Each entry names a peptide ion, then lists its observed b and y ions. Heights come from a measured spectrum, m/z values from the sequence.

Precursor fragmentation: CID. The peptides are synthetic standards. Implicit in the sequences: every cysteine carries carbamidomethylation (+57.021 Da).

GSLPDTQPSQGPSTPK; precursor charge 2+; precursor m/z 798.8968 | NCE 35
1353.628=4.79 b14,
1339.649=5.21 y13,
1252.580=0.70 b13,
1242.596=1.47 y12,
1165.548=0.08 b12,
1127.569=5.11 y11,
1068.496=1.26 b11,
1026.521=6.45 y10,
1011.474=3.24 b10,
898.463=64.31 y9,
883.416=0.57 b9,
801.410=0.09 y8,
770.386=0.18 y15 2+,
726.870=12.39 y14 2+,
714.378=1.19 y7,
699.331=13.39 b7,
670.328=100.00 y13 2+,
586.320=8.12 y6,
571.272=1.82 b6,
564.288=0.46 y11 2+,
529.298=2.49 y5,
470.225=1.09 b5,
449.735=0.16 y9 2+,
432.245=0.20 y4,
355.198=0.39 b4,
345.213=0.88 y3,
258.145=0.22 b3,
244.166=1.63 y2

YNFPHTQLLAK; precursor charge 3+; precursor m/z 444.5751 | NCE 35
1114.568=0.11 b9,
1054.604=0.06 y9,
1001.484=0.36 b8,
907.536=4.08 y8,
888.400=0.03 b7,
810.483=2.08 y7,
760.341=0.31 b6,
673.424=7.72 y6,
659.294=1.63 b5,
593.306=1.08 b10 2+,
584.827=86.52 y10 2+,
572.377=2.12 y5,
557.788=1.58 b9 2+,
527.806=100.00 y9 2+,
522.235=0.56 b4,
501.246=0.50 b8 2+,
454.272=31.30 y8 2+,
444.704=0.54 b7 2+,
444.318=0.54 y4,
425.182=8.47 b3,
405.745=64.16 y7 2+,
337.216=3.14 y6 2+,
331.234=4.30 y3,
330.150=3.67 b5 2+,
286.692=0.33 y5 2+,
278.114=41.85 b2,
222.663=0.36 y4 2+,
218.150=2.91 y2,
166.121=0.41 y3 2+,
147.113=6.86 y1

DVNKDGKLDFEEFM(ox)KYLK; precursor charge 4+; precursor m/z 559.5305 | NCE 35
1478.724=0.12 y11,
1390.649=0.15 b12,
1365.640=0.10 y10,
1261.606=0.34 b11,
1250.613=0.64 y9,
1132.563=0.36 b10,
1103.544=0.75 y8,
1060.540=0.19 y17 2+,
1011.006=0.47 y16 2+,
988.459=3.03 b16 2+,
985.495=2.02 b9,
974.502=3.79 y7,
953.985=1.69 y15 2+,
906.927=4.61 b15 2+,
889.937=8.87 y14 2+,
870.468=2.29 b8,
845.459=5.53 y6,
842.880=4.07 b14 2+,
832.424=10.26 y13 2+,
803.913=5.49 y12 2+,
769.362=10.53 b13 2+,
757.384=13.89 b7,
739.865=100.00 y11 2+,
707.363=34.16 y17 3+,
698.391=14.86 y5,
697.003=15.78 b17 3+,
695.828=20.18 b12 2+,
683.323=50.98 y10 2+,
674.340=76.46 y16 3+,
659.308=18.04 b16 3+,
636.326=10.77 y15 3+,
631.307=19.02 b11 2+,
629.289=7.01 b6,
625.810=48.24 y9 2+,
604.954=5.08 b15 3+,
593.627=15.19 y14 3+,
572.267=88.09 b5,
566.785=5.40 b10 2+,
562.256=1.02 b14 3+,
555.285=0.27 y13 3+,
552.276=3.80 y8 2+,
536.278=12.59 y12 3+,
513.244=7.90 b13 3+,
493.251=15.62 b9 2+,
487.754=16.81 y7 2+,
464.221=8.48 b12 3+,
457.241=16.19 b4,
455.885=3.96 y10 3+,
435.738=5.33 b8 2+,
423.260=29.54 y3,
423.233=29.54 y6 2+,
417.542=3.11 y9 3+,
379.196=2.32 b7 2+,
378.193=2.01 b10 3+,
368.520=1.30 y8 3+,
349.699=2.16 y5 2+,
329.170=6.21 b9 3+,
329.146=6.21 b3,
325.505=2.19 y7 3+,
315.148=4.84 b6 2+,
282.491=2.34 y6 3+,
276.181=10.64 y4 2+,
260.197=6.24 y2,
253.133=1.68 b7 3+,
233.468=1.57 y5 3+,
229.124=8.12 b4 2+,
215.103=12.29 b2,
212.134=1.06 y3 2+,
184.457=0.81 y4 3+

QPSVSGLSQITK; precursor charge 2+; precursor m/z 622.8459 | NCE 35
1098.579=4.68 b11,
1019.573=8.20 y10,
997.531=3.58 b10,
932.541=3.19 y9,
884.447=1.35 b9,
833.473=100.00 y8,
756.389=3.34 b8,
746.441=48.00 y7,
689.419=14.55 y6,
669.357=11.35 b7,
576.335=81.59 y5,
556.273=6.57 b6,
510.290=20.46 y10 2+,
499.251=6.04 b5,
489.303=19.49 y4,
417.240=1.61 y8 2+,
412.219=6.64 b4,
361.245=9.20 y3,
345.213=2.39 y6 2+,
313.151=1.69 b3,
248.160=24.61 y2,
226.119=2.45 b2

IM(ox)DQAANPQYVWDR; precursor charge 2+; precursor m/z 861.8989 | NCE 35
1548.679=2.99 b13,
1462.671=12.05 y12,
1433.652=5.63 b12,
1347.644=2.92 y11,
1247.573=25.39 b11,
1219.585=12.11 y10,
1148.548=37.55 y9,
1148.504=37.55 b10,
1077.511=39.75 y8,
985.441=6.42 b9,
963.468=100.00 y7,
866.416=0.84 y6,
805.357=3.53 y13 2+,
760.329=45.14 b7,
738.357=13.95 y5,
674.326=2.82 y11 2+,
646.286=14.06 b6,
610.296=0.82 y10 2+,
575.294=38.09 y4,
575.249=38.09 b5,
574.778=1.01 y9 2+,
504.212=5.08 b4,
482.238=1.38 y7 2+,
476.225=37.48 y3,
376.154=2.53 b3,
290.146=3.50 y2,
261.127=1.32 b2

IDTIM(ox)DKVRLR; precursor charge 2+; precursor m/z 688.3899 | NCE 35
1262.688=0.05 y10,
1201.661=3.67 b10,
1088.577=1.51 b9,
1046.614=0.44 y8,
933.530=1.00 y7,
932.476=2.04 b8,
833.407=1.79 b7,
786.494=2.24 y6,
705.312=3.15 b6,
671.468=57.86 y5,
631.848=20.12 y10 2+,
601.334=1.95 b10 2+,
590.285=0.76 b5,
574.334=100.00 y9 2+,
543.373=28.91 y4,
467.269=1.32 y7 2+,
444.304=2.47 y3,
443.250=21.68 b4,
417.207=0.54 b7 2+,
393.751=2.70 y6 2+,
336.237=11.44 y5 2+,
330.166=28.25 b3,
288.203=2.96 y2,
229.118=1.54 b2

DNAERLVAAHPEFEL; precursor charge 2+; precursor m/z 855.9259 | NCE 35
1481.775=0.17 y13,
1450.707=0.18 b13,
1410.738=0.21 y12,
1303.639=1.09 b12,
1281.695=0.77 y11,
1174.596=0.12 b11,
1125.594=1.36 y10,
1077.544=100.00 b10,
1012.510=2.27 y9,
940.485=30.76 b9,
913.441=10.32 y8,
869.448=9.70 b8,
842.404=6.41 y7,
798.412=36.45 y14 2+,
798.410=36.45 b7,
790.379=48.75 b14 2+,
771.367=14.84 y6,
741.391=2.20 y13 2+,
725.857=23.82 b13 2+,
705.872=1.07 y12 2+,
699.342=1.86 b6,
652.323=15.17 b12 2+,
641.351=2.61 y11 2+,
634.308=49.51 y5,
586.258=1.43 b5,
563.301=0.13 y10 2+,
539.275=5.27 b10 2+,
537.255=0.39 y4,
470.746=0.37 b9 2+,
457.224=0.65 y8 2+,
435.227=0.23 b8 2+,
430.157=0.09 b4,
421.706=0.08 y7 2+,
408.213=3.51 y3,
399.709=0.17 b7 2+,
301.114=0.06 b3,
261.145=0.07 y2